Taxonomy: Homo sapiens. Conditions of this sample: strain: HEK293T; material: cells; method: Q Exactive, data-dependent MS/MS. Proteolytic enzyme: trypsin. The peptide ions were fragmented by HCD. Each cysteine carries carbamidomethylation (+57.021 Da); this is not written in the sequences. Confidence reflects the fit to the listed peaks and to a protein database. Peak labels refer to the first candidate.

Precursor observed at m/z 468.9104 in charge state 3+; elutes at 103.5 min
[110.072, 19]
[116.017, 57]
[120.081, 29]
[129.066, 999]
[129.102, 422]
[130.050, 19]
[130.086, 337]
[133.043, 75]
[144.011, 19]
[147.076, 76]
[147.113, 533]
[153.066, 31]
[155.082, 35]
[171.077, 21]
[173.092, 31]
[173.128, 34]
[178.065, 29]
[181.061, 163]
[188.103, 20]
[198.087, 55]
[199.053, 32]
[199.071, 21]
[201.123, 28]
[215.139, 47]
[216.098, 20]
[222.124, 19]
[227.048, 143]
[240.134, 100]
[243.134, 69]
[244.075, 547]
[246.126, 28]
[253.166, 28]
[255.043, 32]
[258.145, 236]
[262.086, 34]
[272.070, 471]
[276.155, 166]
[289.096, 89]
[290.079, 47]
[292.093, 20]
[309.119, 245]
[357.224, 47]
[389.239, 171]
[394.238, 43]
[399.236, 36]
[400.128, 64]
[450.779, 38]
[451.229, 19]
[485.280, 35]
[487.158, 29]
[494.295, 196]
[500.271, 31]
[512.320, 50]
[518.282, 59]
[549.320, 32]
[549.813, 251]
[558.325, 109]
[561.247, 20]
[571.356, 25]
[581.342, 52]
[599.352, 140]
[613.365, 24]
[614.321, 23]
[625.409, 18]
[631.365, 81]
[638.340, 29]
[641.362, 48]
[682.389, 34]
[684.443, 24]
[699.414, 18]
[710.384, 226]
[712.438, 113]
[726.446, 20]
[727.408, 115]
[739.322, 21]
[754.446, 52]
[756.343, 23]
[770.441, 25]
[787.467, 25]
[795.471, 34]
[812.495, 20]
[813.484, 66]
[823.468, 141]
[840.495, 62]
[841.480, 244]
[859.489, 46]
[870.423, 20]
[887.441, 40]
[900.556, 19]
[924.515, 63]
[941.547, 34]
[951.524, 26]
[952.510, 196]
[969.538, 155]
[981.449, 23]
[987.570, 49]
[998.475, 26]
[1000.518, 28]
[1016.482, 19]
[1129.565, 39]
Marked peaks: 147.113 [y1], 276.155 [y2], 389.239 [y3], 518.282 [y4], 631.365 [y5], 787.467 [y6], 394.238 [y6++], 900.556 [y7], 450.779 [y7++], 494.295 [y8++], 558.325 [y9++], 638.340 [y10++], 290.079 [b2], 887.441 [b7], 1016.482 [b8], 1129.565 [b9], 129.102 [y1-H2O], 130.086 [y1-NH3], 258.145 [y2-H2O], 500.271 [y4-H2O], 770.441 [y6-NH3], 549.320 [y9-H2O++], 549.813 [y9-NH3++], 272.070 [b2-H2O], 400.128 [b3-H2O], 487.158 [b4-H2O], 756.343 [b6-H2O], 998.475 [b8-H2O], 262.086 [a2], 357.224 [int(SLR)], 399.236 [int(RLE)], 485.280 [int(QSLR)], 512.320 [int(LRLE)], 133.043 [imm(C(cam))]
Hits:
  ECQSLRLELEK - very strong
PTMs: only the fixed ones
Calculated monoisotopic mass: 1403.7079 Da
Error: +1.1 ppm
Backbone bonds with an ion: 10 of 10
Protein: Nucleoprotein TPR (TPR, P12270)
Observed mass: 1403.709 Da
Stretches of unproven order: none